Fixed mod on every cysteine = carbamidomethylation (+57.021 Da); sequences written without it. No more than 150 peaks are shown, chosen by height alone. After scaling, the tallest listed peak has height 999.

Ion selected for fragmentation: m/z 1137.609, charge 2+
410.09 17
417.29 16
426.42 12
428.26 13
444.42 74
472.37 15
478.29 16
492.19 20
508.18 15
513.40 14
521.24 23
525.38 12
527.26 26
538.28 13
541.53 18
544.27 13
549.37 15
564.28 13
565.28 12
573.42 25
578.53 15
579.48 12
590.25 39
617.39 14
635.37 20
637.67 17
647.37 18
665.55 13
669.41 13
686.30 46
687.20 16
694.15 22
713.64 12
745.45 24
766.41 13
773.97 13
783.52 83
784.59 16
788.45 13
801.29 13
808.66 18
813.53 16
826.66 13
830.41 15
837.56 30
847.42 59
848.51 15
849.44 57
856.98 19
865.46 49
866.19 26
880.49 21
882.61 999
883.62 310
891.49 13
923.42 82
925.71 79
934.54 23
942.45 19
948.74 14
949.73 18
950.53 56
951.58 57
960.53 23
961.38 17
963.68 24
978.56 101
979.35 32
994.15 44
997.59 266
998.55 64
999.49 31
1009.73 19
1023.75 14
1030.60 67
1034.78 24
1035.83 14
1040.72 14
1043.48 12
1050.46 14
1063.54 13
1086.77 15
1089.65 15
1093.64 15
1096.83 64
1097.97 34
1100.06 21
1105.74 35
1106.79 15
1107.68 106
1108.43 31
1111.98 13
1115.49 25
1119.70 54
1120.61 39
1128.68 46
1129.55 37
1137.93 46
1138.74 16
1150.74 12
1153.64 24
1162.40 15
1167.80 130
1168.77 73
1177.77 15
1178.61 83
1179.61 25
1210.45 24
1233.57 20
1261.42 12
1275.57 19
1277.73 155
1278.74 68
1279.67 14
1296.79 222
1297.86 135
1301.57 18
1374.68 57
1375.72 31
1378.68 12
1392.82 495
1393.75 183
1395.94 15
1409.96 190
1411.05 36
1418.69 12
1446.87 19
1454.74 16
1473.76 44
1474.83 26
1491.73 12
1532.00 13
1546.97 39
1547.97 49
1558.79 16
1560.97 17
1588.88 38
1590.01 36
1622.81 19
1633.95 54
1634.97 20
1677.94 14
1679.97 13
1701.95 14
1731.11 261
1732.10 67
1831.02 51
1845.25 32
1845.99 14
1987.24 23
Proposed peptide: TSVAANPSHLEAVDPVLEGIVR [0.99]
Mods: none | Formula: C99H164N28O33 | Calculated mass: 2273.2016 Da | Matched intensity: 66% | Backbone bonds with an ion: 14 of 21 | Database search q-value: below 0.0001 | From protein: Alpha-ketoglutarate decarboxylase (kgd, U1F1W3) | Residues: 637-658
Ions assigned: 444.42 y4; 573.42 y5; 882.61 y8; 997.59 y9; 1096.83 y10; 1167.80 y11; 1296.79 y12; 1409.96 y13; 1546.97 y14; 1633.95 y15; 1731.11 y16; 866.19 y16²⁺; 1845.25 y17; 923.42 y17²⁺; 1987.24 y19; 994.15 y19²⁺; 865.46 b9; 978.56 b10; 1107.68 b11; 1178.61 b12; 1277.73 b13; 1392.82 b14; 1588.88 b16; 1831.02 b18; 960.53 b10-H2O; 837.56 a9; 950.53 a10; 1128.68 prec-H2O²⁺; 883.62 y8 13C; 961.38 b10-H2O 13C; 998.55 y9 13C; 1097.97 y10 13C; 1168.77 y11 13C; 1179.61 b12 13C; 1297.86 y12 13C; 1393.75 b14 13C; 1411.05 y13 13C; 1590.01 b16 13C; 1634.97 y15 13C; 1732.10 y16 13C

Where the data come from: Taxonomy: Cutibacterium granulosum DSM 20700. Enzymatic digestion was performed using trypsin. Mass spectrometer: Orbitrap Fusion Lumos. Fragmentation method: CID. Fragment m/z values are accurate only to about 0.5.